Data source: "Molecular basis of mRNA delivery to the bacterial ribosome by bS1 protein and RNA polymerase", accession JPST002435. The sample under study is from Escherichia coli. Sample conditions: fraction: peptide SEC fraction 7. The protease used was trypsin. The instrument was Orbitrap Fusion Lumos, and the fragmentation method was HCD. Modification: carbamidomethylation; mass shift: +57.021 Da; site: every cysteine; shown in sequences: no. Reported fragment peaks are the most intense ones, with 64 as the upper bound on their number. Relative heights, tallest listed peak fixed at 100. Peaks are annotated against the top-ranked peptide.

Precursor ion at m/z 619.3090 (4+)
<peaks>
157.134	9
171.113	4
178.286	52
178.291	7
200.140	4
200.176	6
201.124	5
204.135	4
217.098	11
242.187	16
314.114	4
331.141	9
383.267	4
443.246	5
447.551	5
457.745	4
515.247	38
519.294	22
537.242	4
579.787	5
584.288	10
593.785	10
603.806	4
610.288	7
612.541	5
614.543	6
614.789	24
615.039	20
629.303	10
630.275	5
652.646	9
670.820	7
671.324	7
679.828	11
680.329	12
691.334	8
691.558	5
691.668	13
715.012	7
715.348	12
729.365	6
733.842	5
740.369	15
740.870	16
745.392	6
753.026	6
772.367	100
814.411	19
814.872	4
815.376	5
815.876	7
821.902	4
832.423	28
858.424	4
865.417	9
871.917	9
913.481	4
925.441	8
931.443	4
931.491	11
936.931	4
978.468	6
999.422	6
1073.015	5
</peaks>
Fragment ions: 204.135 y2 +GK, 772.367 y13^2, 515.247 y13^3, 821.902 y14^2 +V, 865.417 y15^2 +S, 978.468 y17^2 +PE, 652.646 y17^3, 200.140 b2 +KA, 519.294 b5 +GYV, 745.392 b7 +PE, 832.423 b8 +S, 931.491 b9 +V, 740.369 y13-CH4SO^2, 814.411 b8-H2O, 913.481 b9-H2O, 171.113 int LG, 740.870 y13-CH4SO^2 M+1
Call: KAGYVPESVPLEHHM[+15.9949]FGMMLGK
Probability: 0.35
Alternative assignments: KAGYVPESVPLEHHMFGMM[+15.9949]LGK [0.30]; KAGYVPESVPLEHHMFGM[+15.9949]MLGK [0.25]
These differ only in where the modification sits.
Protein: Arginine--tRNA ligase (argS, Q8XCH2) | Protein's organism: Escherichia coli | Measured neutral mass: 2473.207 Da